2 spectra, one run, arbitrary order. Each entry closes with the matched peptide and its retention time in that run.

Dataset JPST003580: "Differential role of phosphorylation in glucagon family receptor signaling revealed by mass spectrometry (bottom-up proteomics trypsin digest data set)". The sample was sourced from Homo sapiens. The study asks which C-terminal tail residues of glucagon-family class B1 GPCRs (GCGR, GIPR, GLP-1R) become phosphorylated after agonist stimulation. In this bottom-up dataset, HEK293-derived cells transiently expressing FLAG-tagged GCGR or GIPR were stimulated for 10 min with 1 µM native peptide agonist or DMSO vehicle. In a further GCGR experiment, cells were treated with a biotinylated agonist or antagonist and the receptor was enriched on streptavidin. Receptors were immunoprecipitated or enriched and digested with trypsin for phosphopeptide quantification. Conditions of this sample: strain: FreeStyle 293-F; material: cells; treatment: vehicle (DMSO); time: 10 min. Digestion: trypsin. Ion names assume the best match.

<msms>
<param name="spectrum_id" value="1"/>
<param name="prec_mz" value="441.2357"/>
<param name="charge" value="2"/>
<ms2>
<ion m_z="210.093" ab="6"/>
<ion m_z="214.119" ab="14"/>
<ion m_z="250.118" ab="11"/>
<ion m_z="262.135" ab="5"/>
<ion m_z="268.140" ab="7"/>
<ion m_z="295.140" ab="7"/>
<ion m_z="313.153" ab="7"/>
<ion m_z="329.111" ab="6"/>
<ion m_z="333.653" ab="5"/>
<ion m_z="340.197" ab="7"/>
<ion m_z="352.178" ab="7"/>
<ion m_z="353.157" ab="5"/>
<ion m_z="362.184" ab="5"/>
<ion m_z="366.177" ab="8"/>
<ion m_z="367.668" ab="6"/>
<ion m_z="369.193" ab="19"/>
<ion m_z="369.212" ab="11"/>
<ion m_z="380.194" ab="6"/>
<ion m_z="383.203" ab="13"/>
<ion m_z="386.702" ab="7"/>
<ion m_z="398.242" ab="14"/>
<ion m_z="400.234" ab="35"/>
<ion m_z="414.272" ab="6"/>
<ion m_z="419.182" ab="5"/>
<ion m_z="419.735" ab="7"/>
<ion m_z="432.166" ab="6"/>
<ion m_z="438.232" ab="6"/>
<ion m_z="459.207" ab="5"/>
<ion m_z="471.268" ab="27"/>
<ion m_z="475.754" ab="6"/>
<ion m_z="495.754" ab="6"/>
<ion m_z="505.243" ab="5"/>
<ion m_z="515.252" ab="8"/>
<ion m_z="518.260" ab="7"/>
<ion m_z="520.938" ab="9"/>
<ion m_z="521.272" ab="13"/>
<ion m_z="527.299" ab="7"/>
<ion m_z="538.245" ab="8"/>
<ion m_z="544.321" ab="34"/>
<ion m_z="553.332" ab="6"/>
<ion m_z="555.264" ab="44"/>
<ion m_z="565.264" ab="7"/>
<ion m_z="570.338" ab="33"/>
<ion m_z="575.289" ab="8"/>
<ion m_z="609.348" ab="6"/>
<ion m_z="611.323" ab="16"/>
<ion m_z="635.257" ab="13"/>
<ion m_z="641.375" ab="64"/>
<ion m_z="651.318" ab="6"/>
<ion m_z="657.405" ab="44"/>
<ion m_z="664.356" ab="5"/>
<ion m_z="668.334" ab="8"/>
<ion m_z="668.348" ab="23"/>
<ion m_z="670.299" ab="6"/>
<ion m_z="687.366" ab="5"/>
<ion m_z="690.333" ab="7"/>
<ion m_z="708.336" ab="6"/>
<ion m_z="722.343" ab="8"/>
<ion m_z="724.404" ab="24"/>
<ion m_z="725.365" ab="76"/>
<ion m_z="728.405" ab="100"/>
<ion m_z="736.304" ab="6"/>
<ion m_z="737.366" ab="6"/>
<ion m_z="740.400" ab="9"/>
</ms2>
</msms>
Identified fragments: 369.193: y3 | 555.264: y5 | 668.348: y6 | 725.365: y7 | 214.119: b2 | 398.242: b4 | 352.178: y3-NH3 | 538.245: y5-NH3 | 651.318: y6-NH3 | 708.336: y7-NH3
Possible identities: {"(cam)-VGIADGHR": "85%", "none of these": "15%"}
Elution time: 14.0 minutes

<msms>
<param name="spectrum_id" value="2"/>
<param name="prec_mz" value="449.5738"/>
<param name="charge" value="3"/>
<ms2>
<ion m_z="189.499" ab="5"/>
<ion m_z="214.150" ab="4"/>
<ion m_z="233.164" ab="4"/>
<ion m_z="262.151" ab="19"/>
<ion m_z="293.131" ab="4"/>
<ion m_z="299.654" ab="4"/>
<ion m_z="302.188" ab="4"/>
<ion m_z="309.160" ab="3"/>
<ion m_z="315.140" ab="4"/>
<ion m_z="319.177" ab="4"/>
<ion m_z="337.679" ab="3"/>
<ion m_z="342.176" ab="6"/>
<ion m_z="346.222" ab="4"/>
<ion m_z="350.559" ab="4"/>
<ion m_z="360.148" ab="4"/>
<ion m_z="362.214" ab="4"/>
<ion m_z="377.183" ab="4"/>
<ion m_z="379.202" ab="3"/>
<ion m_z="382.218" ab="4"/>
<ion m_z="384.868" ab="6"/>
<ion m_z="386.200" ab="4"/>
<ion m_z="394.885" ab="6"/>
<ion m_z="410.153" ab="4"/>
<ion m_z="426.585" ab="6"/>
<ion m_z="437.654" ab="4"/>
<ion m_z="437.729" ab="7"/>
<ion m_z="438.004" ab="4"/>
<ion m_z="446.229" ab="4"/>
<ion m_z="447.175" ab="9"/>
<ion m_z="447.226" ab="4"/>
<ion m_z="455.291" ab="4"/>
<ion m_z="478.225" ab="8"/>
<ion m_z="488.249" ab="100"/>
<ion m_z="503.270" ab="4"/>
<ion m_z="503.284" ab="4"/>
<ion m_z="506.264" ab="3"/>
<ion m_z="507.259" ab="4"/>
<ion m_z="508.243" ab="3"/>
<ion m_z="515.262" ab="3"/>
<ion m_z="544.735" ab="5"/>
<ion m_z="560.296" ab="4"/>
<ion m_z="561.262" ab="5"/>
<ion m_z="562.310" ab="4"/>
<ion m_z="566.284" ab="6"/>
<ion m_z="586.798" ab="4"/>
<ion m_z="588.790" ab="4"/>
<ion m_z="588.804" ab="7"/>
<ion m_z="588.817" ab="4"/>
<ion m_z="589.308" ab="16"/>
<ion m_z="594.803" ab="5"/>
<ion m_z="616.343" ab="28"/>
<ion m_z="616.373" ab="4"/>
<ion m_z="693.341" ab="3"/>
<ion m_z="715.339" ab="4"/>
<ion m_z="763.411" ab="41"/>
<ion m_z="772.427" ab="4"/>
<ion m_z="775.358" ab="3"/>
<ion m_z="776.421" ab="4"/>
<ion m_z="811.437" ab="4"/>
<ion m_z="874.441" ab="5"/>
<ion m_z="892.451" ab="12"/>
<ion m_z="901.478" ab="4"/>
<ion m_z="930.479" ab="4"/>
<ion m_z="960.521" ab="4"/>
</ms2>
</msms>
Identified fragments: 262.151: y2 | 488.249: y4 | 616.343: y5 | 763.411: y6 | 892.451: y7 | 503.270: y8++ | 560.296: y9++ | 588.804: y10++ | 342.176: b3 | 586.798: b10++ | 874.441: y7-H2O | 437.729: y7-H2O++ | 566.284: b5-H2O
Possible identities: {"(cam)-LGNIEFKPESR": "90%"}
Elution time: 33.9 minutes